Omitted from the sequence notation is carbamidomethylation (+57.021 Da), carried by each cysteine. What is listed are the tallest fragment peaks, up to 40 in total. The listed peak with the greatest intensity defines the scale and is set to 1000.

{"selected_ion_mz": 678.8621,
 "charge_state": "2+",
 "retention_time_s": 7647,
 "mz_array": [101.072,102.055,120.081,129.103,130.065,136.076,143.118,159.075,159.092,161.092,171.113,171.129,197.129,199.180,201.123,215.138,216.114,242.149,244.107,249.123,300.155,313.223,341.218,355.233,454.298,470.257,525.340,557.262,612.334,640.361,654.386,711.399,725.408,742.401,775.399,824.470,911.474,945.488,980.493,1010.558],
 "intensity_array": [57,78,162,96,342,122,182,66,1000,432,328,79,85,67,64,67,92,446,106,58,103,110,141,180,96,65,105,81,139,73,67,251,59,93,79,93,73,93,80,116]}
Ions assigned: {"161.09": "y2 +AA", "171.11": "b2 +VA", "242.15": "b3 +A", "341.22": "b4 +V", "454.30": "b5 +L", "525.34": "b6 +A", "640.36": "b7 +D", "711.40": "b8 +A", "1010.56": "b11 +LEG", "143.12": "a2", "313.22": "a4", "216.11": "int(GW-CO)", "244.11": "int(GW)", "300.16": "int(LAD)", "355.23": "int(AAVL)", "102.06": "E immonium", "159.09": "W immonium"}
Best candidate: VAAVLADALEGWAA
Posterior probability: 99%
Mods: none
Mass error: +0.8 ppm
Intensity explained: 64%
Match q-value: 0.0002
Observed mass: 1355.710 Da
Order not shown by the fragments: V1-A2, L9-G11

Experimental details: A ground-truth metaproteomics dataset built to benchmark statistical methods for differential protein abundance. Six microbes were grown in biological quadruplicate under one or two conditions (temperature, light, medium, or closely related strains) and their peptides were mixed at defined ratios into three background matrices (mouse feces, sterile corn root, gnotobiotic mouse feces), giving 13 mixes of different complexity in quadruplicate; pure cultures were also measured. Proteolysis was carried out with trypsin. Instrument = Orbitrap Exploris 480; fragmentation = HCD.